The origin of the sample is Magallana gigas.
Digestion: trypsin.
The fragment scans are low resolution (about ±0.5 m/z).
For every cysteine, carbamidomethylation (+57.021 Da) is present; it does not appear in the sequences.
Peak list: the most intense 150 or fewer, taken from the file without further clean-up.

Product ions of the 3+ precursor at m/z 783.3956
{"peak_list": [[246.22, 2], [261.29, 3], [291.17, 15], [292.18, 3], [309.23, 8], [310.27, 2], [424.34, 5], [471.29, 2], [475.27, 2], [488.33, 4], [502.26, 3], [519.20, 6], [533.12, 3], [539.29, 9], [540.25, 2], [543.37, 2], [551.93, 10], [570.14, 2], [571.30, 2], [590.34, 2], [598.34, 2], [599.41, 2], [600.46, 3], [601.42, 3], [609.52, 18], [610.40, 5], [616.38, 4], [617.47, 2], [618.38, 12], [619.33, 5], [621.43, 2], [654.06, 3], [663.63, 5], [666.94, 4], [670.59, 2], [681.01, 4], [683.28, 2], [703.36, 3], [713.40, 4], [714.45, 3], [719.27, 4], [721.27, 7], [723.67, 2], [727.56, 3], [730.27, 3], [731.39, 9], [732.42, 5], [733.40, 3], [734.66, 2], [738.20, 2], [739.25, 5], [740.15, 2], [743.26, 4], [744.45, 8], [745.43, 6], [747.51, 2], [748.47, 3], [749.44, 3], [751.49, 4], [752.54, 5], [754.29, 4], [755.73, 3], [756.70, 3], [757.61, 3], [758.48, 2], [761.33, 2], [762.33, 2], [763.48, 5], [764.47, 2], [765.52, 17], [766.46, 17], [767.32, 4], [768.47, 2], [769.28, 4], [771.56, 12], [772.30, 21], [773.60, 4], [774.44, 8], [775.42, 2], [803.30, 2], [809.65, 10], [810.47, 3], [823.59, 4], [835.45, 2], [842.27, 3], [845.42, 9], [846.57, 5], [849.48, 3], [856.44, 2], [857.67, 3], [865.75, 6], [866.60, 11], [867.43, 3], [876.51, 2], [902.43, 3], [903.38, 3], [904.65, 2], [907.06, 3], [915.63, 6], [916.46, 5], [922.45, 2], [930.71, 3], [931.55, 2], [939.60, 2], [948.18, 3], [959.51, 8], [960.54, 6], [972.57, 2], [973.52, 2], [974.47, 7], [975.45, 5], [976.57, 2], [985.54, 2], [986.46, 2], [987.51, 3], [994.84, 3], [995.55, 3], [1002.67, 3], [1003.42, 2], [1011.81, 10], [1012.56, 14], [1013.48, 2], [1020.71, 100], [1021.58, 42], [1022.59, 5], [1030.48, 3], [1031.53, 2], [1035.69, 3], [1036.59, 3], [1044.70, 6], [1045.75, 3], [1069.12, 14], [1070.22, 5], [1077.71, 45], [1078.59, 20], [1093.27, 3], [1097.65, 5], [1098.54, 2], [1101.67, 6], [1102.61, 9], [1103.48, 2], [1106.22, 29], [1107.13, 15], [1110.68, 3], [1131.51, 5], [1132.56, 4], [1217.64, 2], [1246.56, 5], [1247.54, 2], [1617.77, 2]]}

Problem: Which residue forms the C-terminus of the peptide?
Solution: Lysine [K].

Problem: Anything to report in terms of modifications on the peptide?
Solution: No reportable modification.

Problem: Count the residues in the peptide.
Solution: Residue count: 21.

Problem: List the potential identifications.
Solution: HGNPIVLGNNDDKETQQQVNK (strong, 90%)

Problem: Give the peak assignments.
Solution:
291.17,b3-H2O
309.23,b3
488.33,y4
519.20,b5
551.93,y9^2
598.34,y5-H2O
609.52,y10^2
616.38,y5
618.38,b6
619.33,b6 M+1
731.39,b7
732.42,b7 M+1
744.45,y6
772.30,y13-NH3^2 or y13-H2O^2
809.65,y14^2
845.42,y7
846.57,y7 M+1
902.43,b9
974.47,y8
975.45,y8 M+1
1011.81,y18-H2O^2
1020.71,y18^2
1077.71,y19^2
1102.61,y9
1103.48,y9 M+1
1106.22,y20^2
1131.51,b11
1132.56,b11 M+1
1217.64,y10
1246.56,b12
1247.54,b12 M+1
1617.77,y14

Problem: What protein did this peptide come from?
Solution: glutamine--fructose-6-phosphate transaminase (isomerizing) (CGI_10020409, K1QYG7), residues 610 to 630; number of other genes with the same peptide: 8.

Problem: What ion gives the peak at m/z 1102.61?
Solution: m/z 1102.61 corresponds to y9, i.e. the last 9 residues (KETQQQVNK), charge 1+.

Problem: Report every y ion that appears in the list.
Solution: y4, y5, y6, y7, y8, y9, y10, y14, y18, y19 and y20.

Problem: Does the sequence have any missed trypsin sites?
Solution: 1 altogether: after K13.